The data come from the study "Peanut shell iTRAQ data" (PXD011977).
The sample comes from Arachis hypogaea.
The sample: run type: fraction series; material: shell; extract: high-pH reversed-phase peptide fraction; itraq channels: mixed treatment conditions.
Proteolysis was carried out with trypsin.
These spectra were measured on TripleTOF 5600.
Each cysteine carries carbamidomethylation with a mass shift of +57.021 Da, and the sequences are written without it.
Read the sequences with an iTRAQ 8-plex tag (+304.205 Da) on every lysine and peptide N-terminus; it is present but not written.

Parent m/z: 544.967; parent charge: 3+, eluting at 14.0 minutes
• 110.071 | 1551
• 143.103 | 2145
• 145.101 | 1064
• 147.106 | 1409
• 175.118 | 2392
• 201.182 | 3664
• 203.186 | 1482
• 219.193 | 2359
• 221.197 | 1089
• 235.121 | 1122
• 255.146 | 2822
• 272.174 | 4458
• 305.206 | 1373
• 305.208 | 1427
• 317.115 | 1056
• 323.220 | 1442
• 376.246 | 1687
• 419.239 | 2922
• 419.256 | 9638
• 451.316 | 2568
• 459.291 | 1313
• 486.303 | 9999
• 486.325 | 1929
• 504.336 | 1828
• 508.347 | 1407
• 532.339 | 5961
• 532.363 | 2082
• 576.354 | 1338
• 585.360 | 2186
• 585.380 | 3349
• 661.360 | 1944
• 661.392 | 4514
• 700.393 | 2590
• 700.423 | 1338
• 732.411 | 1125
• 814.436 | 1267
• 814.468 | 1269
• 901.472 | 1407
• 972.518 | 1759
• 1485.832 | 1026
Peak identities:
y1+ 175.118
y2+ 272.174
y4+ 486.303
y5+ 585.380
y6+ 700.393
y7+ 814.436
y8+ 901.472
y9+ 972.518
b1+ 419.256
b2+ 532.339
b3+ 661.392
b4+ 732.411
y2-NH3+ 255.146
a2+ 504.336
Likeliest peptide: NLEASNDVTIPR (0.99)
Modifications: only the fixed ones | Explained intensity: 55% | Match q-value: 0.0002